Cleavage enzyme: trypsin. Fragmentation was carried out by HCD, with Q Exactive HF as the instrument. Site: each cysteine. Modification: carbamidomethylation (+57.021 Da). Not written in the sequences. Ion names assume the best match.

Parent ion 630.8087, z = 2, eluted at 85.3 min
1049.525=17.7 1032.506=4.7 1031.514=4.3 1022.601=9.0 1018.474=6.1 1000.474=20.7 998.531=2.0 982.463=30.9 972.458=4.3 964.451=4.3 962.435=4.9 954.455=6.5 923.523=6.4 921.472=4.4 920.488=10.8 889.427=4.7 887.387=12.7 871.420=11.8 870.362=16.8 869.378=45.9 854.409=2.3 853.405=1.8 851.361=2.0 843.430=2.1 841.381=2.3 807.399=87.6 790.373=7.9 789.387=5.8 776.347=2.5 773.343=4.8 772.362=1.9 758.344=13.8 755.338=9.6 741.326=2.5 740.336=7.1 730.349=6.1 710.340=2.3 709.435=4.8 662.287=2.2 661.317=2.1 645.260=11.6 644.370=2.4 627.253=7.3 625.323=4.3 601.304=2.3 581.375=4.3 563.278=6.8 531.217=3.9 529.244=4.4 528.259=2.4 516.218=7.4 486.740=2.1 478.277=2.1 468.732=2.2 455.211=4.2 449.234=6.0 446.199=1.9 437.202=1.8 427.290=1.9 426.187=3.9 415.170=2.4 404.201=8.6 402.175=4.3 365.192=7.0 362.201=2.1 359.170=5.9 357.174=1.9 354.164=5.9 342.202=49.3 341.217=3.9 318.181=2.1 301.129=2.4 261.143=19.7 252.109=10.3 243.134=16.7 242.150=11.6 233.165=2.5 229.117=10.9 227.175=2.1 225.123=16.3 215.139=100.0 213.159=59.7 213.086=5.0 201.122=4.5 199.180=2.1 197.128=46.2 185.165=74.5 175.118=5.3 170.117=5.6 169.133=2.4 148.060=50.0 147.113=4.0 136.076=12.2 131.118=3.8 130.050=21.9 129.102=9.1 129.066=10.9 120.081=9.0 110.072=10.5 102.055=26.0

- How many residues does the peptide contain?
  Residues: 10.

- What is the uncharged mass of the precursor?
  The neutral mass is 1259.603 Da, from (m/z − 1.00728) × 2.

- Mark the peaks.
  y1 +E at 148.060, y2 +L at 261.143, y5 +HNL at 625.323, y7 +TY at 889.427, y8 +E at 1018.474, b2 +EI at 243.134, b6 at 773.343, b7 +N at 887.387, b8 +L at 1000.474, y1-H2O at 130.050, y7-H2O at 871.420, b2-H2O at 225.123, b3-H2O at 354.164, b4-H2O at 455.211, b6-H2O at 755.338, b7-H2O at 869.378, b7-NH3 at 870.362, b8-H2O at 982.463, a1 at 102.055, a2 at 215.139, NLL internal at 341.217, HNL internal at 365.192, TYH internal at 402.175, YHN internal at 415.170, HNLL internal at 478.277, TYHN internal at 516.218, ETYH internal at 531.217, Imm-H at 110.072, Imm-Y at 136.076

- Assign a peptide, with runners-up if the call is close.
  EIETYHNLLE
P(correct): 99%

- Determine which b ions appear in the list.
  b2, b6, b7 and b8.

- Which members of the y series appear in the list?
  y1, y2, y5, y7 and y8.

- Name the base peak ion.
  The m/z 215.139 peak is a2, meaning the first 2 residues (EI), charge 1+, minus CO.

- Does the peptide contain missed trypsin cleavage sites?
  No.